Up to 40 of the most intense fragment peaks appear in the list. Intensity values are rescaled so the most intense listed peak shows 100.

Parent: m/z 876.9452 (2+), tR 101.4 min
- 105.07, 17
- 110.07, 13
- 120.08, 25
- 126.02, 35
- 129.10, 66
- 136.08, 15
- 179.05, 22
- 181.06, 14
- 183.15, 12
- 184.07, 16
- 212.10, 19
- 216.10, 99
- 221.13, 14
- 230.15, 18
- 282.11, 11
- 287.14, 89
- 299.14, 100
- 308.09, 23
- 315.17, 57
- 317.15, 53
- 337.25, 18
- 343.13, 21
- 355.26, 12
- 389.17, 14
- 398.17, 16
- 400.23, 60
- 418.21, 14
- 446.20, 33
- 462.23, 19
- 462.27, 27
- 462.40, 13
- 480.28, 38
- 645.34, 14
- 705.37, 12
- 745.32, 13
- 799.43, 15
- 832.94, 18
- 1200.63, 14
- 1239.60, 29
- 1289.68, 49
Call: SQTFPNADFAEITKLA (uncertain)
Observed mass: 1751.876 Da
Fragment matches: 1289.68 y12 | 645.34 y12²⁺ | 216.10 b2 | 317.15 b3 | 299.14 b3-H2O | 446.20 b4-H2O | 398.17 internal PNAD | 120.08 Imm-F

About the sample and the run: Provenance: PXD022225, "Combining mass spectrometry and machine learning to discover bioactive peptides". Biological source: Mus musculus. Measurement was carried out with no protease digestion. Fragmentation method: HCD.